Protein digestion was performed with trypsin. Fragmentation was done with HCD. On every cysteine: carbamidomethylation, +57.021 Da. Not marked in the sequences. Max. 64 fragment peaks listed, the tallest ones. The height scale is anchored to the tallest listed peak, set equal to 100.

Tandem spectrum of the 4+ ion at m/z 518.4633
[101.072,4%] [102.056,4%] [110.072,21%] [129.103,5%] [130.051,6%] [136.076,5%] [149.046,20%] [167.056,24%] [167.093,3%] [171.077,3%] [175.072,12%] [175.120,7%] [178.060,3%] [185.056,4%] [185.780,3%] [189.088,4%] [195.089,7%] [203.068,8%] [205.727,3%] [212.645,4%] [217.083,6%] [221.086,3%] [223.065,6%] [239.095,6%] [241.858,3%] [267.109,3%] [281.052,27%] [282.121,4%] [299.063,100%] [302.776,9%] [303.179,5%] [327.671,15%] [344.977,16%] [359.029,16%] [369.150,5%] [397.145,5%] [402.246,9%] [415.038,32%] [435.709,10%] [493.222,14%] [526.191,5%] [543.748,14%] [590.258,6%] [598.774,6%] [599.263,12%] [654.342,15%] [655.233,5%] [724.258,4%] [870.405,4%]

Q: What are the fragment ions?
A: [(175.120, "y1 +R"), (303.179, "y2 +Q"), (402.246, "y3 +V"), (654.342, "y5 +HD"), (327.671, "y5++"), (870.405, "y7 +SE"), (435.709, "y7++"), (493.222, "y8++ +D"), (543.748, "y9++ +T"), (203.068, "b2 +DS"), (397.145, "b4 +GH"), (526.191, "b5 +E"), (655.233, "b6 +E"), (598.774, "y10-H2O++"), (599.263, "y10-NH3++"), (185.056, "b2-H2O"), (724.258, "b7-H2O"), (175.072, "a2"), (282.121, "int. SGH"), (101.072, "imm Q"), (102.056, "imm E"), (110.072, "imm H")]

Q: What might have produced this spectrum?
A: DSGHEESDQTDSEHDVQR
Estimated confidence: confident